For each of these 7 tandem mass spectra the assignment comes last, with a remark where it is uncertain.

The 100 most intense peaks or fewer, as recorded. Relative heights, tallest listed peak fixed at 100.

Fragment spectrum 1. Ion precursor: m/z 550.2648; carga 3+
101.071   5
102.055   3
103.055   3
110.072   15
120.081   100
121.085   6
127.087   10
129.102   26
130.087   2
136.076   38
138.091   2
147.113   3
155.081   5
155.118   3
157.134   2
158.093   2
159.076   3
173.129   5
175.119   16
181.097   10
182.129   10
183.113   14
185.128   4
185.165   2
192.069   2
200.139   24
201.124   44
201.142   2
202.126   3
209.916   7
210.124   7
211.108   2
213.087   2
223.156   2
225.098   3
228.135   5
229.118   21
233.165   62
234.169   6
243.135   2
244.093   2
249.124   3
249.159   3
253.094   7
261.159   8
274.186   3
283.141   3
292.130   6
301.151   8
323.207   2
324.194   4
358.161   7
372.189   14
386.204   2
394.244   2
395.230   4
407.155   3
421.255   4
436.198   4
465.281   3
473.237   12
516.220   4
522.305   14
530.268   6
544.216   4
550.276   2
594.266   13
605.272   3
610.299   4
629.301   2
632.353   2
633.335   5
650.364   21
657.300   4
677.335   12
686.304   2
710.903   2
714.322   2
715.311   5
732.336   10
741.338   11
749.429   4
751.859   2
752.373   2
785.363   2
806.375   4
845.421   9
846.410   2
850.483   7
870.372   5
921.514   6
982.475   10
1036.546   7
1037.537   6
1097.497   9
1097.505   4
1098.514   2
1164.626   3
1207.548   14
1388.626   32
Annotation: 147.113: y1, 301.151: y3, 372.189: y4, 473.237: y5, 732.336: y7, 845.421: y8, 982.475: y9, 1097.505: y10, 1388.626: y12, 261.159: b2, 129.102: y1-H2O, 130.087: y1-NH3, 283.141: y3-H2O, 714.322: y7-H2O, 715.311: y7-NH3, 358.161: y7-NH3^2, 1207.548: y11-H2O, 686.304: y12-NH3^2, 233.165: a2, 225.098: int(DH-CO), 244.093: int(QD), 253.094: int(DH), 292.130: int(YQ), 407.155: int(YQD), 544.216: int(YQDH), 101.071: imm. Q, 110.072: imm. H, 120.081: imm. F, 136.076: imm. Y, 121.085: imm. F iso1, 234.169: a2 iso1, 1098.514: y10 iso1
Top candidate: FIYQDHIQMTAN(-nh3)GK
Match probability: 75%

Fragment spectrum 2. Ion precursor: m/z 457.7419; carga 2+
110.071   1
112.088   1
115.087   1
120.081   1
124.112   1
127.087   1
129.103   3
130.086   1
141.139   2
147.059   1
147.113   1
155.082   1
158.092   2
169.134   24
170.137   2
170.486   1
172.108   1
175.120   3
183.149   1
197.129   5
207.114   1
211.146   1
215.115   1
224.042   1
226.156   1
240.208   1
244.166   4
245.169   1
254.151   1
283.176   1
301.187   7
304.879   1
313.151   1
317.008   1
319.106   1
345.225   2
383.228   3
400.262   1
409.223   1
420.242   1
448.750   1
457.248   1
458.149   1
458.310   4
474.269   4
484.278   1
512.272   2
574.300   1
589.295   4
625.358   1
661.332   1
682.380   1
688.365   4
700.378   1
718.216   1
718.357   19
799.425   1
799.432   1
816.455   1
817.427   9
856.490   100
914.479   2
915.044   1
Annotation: 147.113: y1, 244.166: y2, 301.187: y3, 574.300: y5, 661.332: y6, 718.357: y7, 817.427: y8, 197.129: b2, 254.151: b3, 129.103: y1-H2O, 130.086: y1-NH3, 283.176: y3-H2O, 383.228: y4-NH3, 169.134: a2, 226.156: a3, 914.479: precursor, 319.106: int(GSC[+71.0371]), 170.137: a2 iso1, 245.169: y2 iso1
Top candidate: PVGSC[+71.0371]VGPK
Match probability: 90%

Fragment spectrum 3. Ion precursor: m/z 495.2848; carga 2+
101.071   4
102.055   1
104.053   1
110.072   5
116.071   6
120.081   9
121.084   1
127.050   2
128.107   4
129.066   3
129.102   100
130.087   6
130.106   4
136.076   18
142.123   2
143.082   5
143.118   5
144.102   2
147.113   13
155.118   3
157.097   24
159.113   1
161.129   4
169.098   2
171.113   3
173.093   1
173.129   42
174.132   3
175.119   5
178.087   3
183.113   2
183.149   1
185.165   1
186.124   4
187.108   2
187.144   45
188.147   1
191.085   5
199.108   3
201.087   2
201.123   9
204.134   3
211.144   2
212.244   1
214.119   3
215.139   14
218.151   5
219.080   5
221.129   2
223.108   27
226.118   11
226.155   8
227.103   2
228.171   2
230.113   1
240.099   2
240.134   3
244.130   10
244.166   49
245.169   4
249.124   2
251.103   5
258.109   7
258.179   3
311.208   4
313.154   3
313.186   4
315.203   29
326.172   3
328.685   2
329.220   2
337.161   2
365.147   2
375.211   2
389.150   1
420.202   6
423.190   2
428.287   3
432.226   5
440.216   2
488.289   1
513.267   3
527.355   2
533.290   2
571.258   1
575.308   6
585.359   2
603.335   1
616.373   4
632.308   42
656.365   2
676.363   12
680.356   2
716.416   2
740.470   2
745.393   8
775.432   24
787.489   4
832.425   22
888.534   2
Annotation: 175.119: y1, 488.289: y4, 575.308: y5, 676.363: y6, 775.432: y7, 215.139: b2, 187.144: a2, 188.147: a2 iso1
Top candidate: TIVTSE(me)IGR
Match probability: 40%

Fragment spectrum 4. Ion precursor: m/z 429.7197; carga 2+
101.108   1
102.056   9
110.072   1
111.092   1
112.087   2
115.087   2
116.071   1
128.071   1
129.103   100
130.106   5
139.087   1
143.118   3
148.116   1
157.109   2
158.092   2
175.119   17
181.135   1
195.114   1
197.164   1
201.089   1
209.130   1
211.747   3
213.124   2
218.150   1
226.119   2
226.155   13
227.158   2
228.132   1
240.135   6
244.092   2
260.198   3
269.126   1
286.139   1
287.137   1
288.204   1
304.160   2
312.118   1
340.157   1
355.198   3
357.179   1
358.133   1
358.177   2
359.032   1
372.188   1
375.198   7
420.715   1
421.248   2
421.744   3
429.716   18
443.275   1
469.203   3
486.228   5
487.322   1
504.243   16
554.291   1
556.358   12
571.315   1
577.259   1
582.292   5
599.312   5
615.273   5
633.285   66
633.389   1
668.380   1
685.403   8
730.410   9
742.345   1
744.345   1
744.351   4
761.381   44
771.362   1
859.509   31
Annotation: 175.119: y1, 304.160: y2, 375.198: y3, 504.243: y4, 633.285: y5, 761.381: y6, 226.155: b2, 355.198: b3, 157.109: y1-H2O, 158.092: y1-NH3, 287.137: y2-NH3, 486.228: y4-H2O, 615.273: y5-H2O, 744.351: y6-NH3, 372.188: y6-H2O^2, 209.130: b2-NH3, 420.715: precursor-H2O^2, 201.089: int(EA), 101.108: imm. K, 102.056: imm. E, 112.087: imm. R-NH3, 227.158: b2 iso1
Top candidate: PKEEAER
Match probability: 99%
Modified residues: none | Precursor mass error: +0.6 ppm | Bonds covered: 6 of 6 | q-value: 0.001 | Stretches of unproven order: none

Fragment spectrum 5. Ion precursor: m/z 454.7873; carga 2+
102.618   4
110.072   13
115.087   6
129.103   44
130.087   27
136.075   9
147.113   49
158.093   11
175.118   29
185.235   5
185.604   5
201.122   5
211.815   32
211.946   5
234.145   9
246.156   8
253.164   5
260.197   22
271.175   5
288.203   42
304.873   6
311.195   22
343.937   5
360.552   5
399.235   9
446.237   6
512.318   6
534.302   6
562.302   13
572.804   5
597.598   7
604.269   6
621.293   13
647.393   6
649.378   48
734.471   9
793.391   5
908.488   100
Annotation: nothing assigned
Top candidate: unknown

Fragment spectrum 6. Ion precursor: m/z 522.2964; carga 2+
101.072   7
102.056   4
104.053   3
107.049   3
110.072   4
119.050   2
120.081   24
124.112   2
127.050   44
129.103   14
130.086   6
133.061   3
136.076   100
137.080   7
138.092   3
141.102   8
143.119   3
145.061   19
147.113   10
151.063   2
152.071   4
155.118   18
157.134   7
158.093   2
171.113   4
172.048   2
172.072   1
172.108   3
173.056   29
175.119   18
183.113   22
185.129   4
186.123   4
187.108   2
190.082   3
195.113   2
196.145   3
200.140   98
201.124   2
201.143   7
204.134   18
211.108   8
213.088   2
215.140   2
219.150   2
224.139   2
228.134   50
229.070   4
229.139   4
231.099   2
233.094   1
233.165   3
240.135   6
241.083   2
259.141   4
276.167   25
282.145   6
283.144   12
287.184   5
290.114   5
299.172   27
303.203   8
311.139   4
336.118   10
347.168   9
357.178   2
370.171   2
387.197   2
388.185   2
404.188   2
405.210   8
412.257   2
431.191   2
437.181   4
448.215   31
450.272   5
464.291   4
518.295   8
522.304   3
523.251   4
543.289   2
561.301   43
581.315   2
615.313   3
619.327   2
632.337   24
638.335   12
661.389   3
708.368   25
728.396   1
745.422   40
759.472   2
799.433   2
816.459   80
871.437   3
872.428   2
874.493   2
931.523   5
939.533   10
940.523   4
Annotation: 175.119: y1, 405.210: y3, 518.295: y4, 632.337: y5, 745.422: y6, 816.459: y7, 228.134: b2, 299.172: b3, 412.257: b4, 158.093: y1-NH3, 387.197: y3-H2O, 388.185: y3-NH3, 615.313: y5-NH3, 728.396: y6-NH3, 799.433: y7-NH3, 211.108: b2-NH3, 282.145: b3-NH3, 200.140: a2, 201.143: a2 iso1, 229.139: b2 iso1
Top candidate: NLALNIE(me)SR
Match probability: 25%
Alternatives: NLALNIESR(me), 25%
Positional isomers that this scan does not fully resolve.

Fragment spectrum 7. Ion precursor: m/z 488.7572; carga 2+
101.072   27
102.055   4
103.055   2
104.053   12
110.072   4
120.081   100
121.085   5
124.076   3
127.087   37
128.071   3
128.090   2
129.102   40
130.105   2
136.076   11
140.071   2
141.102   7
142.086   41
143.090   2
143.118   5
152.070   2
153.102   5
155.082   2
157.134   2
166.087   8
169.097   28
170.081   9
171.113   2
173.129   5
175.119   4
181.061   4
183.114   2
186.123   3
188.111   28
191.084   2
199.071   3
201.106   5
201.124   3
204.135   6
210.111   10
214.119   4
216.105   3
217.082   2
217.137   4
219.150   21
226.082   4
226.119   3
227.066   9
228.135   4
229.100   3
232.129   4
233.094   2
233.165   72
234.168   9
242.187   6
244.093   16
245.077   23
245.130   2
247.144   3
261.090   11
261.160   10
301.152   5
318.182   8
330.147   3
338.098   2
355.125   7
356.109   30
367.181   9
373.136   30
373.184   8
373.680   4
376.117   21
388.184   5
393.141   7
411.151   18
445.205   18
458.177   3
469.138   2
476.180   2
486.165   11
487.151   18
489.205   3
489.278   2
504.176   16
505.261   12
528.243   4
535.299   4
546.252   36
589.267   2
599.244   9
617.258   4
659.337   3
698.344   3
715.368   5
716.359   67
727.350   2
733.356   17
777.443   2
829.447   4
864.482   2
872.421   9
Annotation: 204.135: y2, 301.152: y3, 388.184: y4, 445.205: y5, 546.252: y6, 659.337: y7, 716.359: y8, 829.447: y9, 261.160: b2, 318.182: b3, 129.102: y1-H2O, 186.123: y2-H2O, 528.243: y6-H2O, 698.344: y8-H2O, 233.165: a2, 120.081: imm. F, 121.085: imm. F iso1, 130.105: y1-H2O iso1, 234.168: a2 iso1
Top candidate: FIGITGSN(-nh3)GK
Match probability: 75%

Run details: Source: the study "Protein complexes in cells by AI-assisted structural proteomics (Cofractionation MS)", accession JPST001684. The sample was sourced from Bacillus subtilis subsp. subtilis str. 168. Proteins were cut into peptides with trypsin. The instrument used was Q Exactive.